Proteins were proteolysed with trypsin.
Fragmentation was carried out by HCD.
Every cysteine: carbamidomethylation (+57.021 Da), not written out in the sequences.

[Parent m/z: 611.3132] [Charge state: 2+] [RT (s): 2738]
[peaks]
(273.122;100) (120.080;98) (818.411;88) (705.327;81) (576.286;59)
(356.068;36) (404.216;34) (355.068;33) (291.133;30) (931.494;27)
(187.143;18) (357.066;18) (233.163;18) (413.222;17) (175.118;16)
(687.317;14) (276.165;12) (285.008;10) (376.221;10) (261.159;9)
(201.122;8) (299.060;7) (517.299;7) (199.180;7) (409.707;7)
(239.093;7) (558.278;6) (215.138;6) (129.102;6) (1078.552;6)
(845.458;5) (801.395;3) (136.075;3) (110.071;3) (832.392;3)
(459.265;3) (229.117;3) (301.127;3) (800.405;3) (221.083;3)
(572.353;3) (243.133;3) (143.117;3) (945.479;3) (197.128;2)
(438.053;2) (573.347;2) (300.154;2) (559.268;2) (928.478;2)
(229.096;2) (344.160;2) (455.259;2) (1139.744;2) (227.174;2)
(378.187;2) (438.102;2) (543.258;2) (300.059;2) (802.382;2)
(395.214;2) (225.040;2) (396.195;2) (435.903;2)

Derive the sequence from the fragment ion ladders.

For precursor m/z 611.3132 and charge 2+: neutral mass 1220.612 Da.

From a start of water plus a proton (19.018), the y ions read from the C-terminal end:
y1 175.118: +156.100 = R
y2 276.165: +101.047 = T
y3 413.222: +137.057 = H
y4 576.286: +163.064 = Y
y5 705.327: +129.041 = E
y6 818.411: +113.084 = L/I
y7 931.494: +113.083 = L/I
y8 1078.552: +147.058 = F
The last y ion falls 143.07 short of MH+, which corresponds to T with the terminal +42.01

For the b series, read from the N-terminus and start from a proton (1.007):
b(n) 291.133: +290.126 = a gap that this step does not resolve
b(n) 404.216: +113.083 = L/I
b(n) 517.299: +113.083 = L/I

Peptide match [Acetyl]-TFLLEYHTR; calc. mass 1220.619 Da. These steps cannot tell L from I.

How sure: firm
Annotation: imm H 110.071; imm F 120.080; imm Y 136.075; y1+ 175.118; internal LL-CO 199.180; internal LE-CO 215.138; internal LL 227.174; internal FL-CO 233.163; internal LE 243.133; internal FL 261.159; b2-H2O+ 273.122; y2+ 276.165; b2+ 291.133; internal YH 301.127; y5-H2O++ 344.160; a3+ 376.221; y3-H2O+ 395.214; y3-NH3+ 396.195; b3+ 404.216; y6++ 409.707; y3+ 413.222; b4+ 517.299; y4-H2O+ 558.278; y4+ 576.286; y5-H2O+ 687.317; y5+ 705.327; y6-H2O+ 800.405; y6+ 818.411; y7+ 931.494; y8+ 1078.552